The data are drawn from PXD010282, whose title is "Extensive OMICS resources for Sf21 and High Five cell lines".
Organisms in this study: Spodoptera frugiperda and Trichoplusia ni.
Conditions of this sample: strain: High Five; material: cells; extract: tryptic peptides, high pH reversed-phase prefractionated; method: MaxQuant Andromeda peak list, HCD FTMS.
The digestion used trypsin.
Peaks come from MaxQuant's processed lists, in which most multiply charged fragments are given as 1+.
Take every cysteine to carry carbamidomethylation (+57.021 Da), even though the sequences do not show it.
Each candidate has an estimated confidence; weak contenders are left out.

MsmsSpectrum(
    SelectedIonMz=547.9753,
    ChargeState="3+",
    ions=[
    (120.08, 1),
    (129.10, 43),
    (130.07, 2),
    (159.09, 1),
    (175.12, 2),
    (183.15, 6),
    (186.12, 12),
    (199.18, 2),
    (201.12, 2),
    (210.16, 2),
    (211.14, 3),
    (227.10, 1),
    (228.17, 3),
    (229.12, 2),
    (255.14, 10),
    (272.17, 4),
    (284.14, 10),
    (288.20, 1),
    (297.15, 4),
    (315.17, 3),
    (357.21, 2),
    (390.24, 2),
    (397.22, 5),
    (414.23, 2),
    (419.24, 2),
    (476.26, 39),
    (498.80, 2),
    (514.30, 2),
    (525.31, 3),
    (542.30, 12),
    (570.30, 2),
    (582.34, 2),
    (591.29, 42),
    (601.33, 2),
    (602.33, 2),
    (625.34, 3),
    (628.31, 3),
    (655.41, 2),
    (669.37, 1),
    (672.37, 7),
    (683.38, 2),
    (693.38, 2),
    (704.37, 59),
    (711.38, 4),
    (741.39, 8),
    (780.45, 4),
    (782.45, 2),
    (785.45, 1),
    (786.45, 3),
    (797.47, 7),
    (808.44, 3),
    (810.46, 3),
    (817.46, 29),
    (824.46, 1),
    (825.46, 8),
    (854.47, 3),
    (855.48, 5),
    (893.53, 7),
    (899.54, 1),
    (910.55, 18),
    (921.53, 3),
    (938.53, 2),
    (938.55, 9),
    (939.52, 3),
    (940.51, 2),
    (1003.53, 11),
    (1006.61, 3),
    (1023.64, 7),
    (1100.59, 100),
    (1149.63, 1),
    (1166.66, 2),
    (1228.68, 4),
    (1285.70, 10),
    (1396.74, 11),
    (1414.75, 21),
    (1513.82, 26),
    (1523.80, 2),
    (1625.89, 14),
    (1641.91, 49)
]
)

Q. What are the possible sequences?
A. KVEGKPWLLDGFPR (confident)

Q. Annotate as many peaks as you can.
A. 175.12 (y_1), 272.17 (y_2), 419.24 (y_3), 476.26 (y_4), 591.29 (y_5), 704.37 (y_6), 817.46 (y_7), 1003.53 (y_8), 1100.59 (y_9), 1228.68 (y_10), 1285.70 (y_11), 1414.75 (y_12), 1513.82 (y_13), 228.17 (b_2), 357.21 (b_3), 414.23 (b_4), 825.46 (b_7), 938.55 (b_8), 1166.66 (b_10), 255.14 (y_2-NH3), 1396.74 (y_12-H2O), 210.16 (b_2-H2O), 211.14 (b_2-NH3), 808.44 (b_7-NH3), 921.53 (b_8-NH3), 1149.63 (b_10-NH3), 797.47 (a_7), 910.55 (a_8), 542.30 (p-NH3^3), 1641.91 (p), 186.12 (internal GK), 201.12 (internal VE-CO), 229.12 (internal VE), 284.14 (internal PW), 297.15 (internal EGK-H2O), 315.17 (internal EGK), 397.22 (internal PWL), 625.34 (internal PWLLD), 120.08 (imm(F)), 159.09 (imm(W))

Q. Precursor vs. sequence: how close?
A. +0.1 ppm, based on a calculated m/z of 547.9752.

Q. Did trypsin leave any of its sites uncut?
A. It contains 1, located after K1.

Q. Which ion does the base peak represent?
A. m/z 1100.59 is due to y_9, that is, the last 9 residues (PWLLDGFPR), charge 1+.

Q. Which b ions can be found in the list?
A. b2, b3, b4, b7, b8 and b10.